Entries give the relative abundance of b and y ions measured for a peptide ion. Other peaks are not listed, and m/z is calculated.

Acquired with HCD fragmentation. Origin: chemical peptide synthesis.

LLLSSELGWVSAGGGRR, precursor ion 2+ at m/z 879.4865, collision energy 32
175.119 (55) y1, 227.175 (100) b2, 331.220 (3) y2, 340.259 (19) b3,
427.292 (9) b4, 445.263 (3) y4, 473.254 (4) y9++, 501.765 (14) y10++,
502.284 (18) y5, 514.324 (3) b5, 558.307 (64) y11++, 573.322 (6) y6,
622.828 (7) y12++, 660.354 (27) y7, 666.344 (12) y13++, 709.860 (28) y14++,
756.450 (3) b7, 759.422 (18) y8, 766.402 (47) y15++, 813.472 (7) b8,
822.944 (19) y16++, 945.501 (13) y9, 999.551 (5) b9, 1002.523 (30) y10,
1115.607 (15) y11, 1244.649 (11) y12, 1331.682 (9) y13, 1418.714 (12) y14,
1531.798 (5) y15, 1583.854 (13) b16

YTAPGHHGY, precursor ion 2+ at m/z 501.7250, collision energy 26
182.081 (1) y1, 239.103 (3) y2, 265.118 (30) b2, 334.151 (25) y6++,
336.155 (3) b3, 369.670 (46) y7++, 376.162 (7) y3, 411.188 (4) b8++,
420.193 (11) y8++, 513.220 (2) y4, 570.242 (6) y5, 667.295 (100) y6,
738.332 (62) y7, 764.347 (2) b7, 821.369 (1) b8, 839.379 (18) y8

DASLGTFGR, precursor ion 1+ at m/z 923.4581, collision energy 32
175.119 (16) y1, 274.103 (10) b3, 379.209 (6) y3, 537.278 (4) y5,
545.257 (4) b6, 650.362 (6) y6, 737.394 (6) y7, 808.431 (100) y8

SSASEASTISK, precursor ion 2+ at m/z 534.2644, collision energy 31
147.113 (8) y1, 175.071 (49) b2, 234.145 (28) y2, 246.108 (12) b3,
333.140 (8) b4, 347.229 (11) y3, 368.198 (1) y7++, 411.714 (6) y8++,
447.232 (2) y9++, 448.277 (11) y4, 462.183 (2) b5, 490.748 (1) y10++,
533.220 (2) b6, 535.309 (31) y5, 606.346 (65) y6, 735.388 (47) y7,
822.420 (100) y8, 893.457 (63) y9, 980.490 (4) y10

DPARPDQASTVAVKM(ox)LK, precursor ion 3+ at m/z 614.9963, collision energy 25
147.113 (33) y1, 426.204 (33) b8++, 705.433 (100) y6

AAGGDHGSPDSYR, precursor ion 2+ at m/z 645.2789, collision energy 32
143.081 (8) b2, 175.119 (29) y1, 257.124 (5) b4, 372.151 (7) b5,
425.214 (66) y3, 459.707 (70) y8++, 509.210 (31) b6, 517.220 (12) y9++,
545.731 (15) y10++, 566.232 (13) b7, 574.242 (77) y11++, 609.760 (42) y12++,
637.294 (50) y5, 653.264 (22) b8, 724.326 (26) y6, 781.348 (100) y7,
865.344 (26) b10, 918.406 (23) y8, 1147.476 (9) y11

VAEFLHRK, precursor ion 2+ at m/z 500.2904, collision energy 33
147.113 (95) y1, 171.113 (90) b2, 277.182 (13) y4++, 300.155 (21) b3,
303.214 (14) y2, 350.716 (29) y5++, 415.238 (32) y6++, 440.273 (78) y3,
450.756 (100) y7++, 553.357 (67) y4, 700.425 (81) y5, 829.468 (95) y6,
900.505 (46) y7

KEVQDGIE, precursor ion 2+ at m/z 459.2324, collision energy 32
148.060 (100) y1, 243.140 (6) b4++, 258.145 (5) b2, 300.653 (10) b5++,
357.213 (12) b3, 485.272 (17) b4, 600.299 (14) b5, 657.320 (41) b6,
770.404 (13) b7

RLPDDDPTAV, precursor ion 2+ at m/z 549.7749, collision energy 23
118.086 (27) y1, 189.123 (65) y2, 270.192 (11) b2, 290.171 (4) y3,
356.667 (4) b6++, 387.224 (16) y4, 405.193 (16) b7++, 455.717 (40) b8++,
491.235 (42) b9++, 502.251 (2) y5, 597.299 (7) b5, 712.326 (78) b6,
809.379 (7) b7, 829.357 (7) y8, 910.427 (100) b8, 981.464 (60) b9

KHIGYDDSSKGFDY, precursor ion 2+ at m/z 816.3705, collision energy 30
182.081 (14) y1, 266.161 (60) b2, 297.108 (29) y2, 379.245 (44) b3,
436.267 (10) b4, 566.275 (13) b10++, 594.786 (19) b11++, 599.330 (13) b5,
629.293 (20) y5, 668.320 (32) b12++, 714.357 (9) b6, 716.325 (12) y6,
725.833 (85) b13++, 752.323 (100) y13++, 803.357 (15) y7, 829.384 (13) b7,
916.416 (7) b8, 918.384 (15) y8, 1003.448 (18) b9, 1033.411 (13) y9,
1131.543 (16) b10, 1196.474 (9) y10, 1253.496 (48) y11, 1366.580 (36) y12